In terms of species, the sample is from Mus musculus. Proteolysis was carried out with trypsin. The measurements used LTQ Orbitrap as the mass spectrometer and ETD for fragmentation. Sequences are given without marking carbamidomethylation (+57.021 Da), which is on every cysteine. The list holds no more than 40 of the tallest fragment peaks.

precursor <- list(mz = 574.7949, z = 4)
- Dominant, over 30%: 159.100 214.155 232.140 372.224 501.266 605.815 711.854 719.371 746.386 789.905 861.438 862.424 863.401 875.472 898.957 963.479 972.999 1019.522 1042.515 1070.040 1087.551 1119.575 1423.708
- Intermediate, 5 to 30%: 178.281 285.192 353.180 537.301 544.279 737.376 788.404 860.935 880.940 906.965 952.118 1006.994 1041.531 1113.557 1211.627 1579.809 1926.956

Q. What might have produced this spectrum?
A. VPASEAFRDPIWSTWALHGR
How sure: 99%

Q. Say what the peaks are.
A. 159.100 z1, 214.155 c2, 232.140 y2, 285.192 c3, 353.180 z3, 372.224 c4, 501.266 c5, 537.301 z5, 544.279 c10^2, 605.815 z10^2, 711.854 z12^2, 719.371 c7, 737.376 c13^2, 789.905 z13^2, 875.472 c8, 880.940 c15^2, 898.957 z15^2, 963.479 z16^2, 972.999 c17^2, 1006.994 z17^2, 1041.531 c18^2, 1042.515 z18^2, 1070.040 c19^2, 1087.551 c10, 1113.557 y9, 1211.627 z10+H, 1423.708 z12+H, 1579.809 z13+H, 1926.956 z16+H

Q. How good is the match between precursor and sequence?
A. Taking 574.7960 as the calculated m/z, the error equals -1.9 ppm.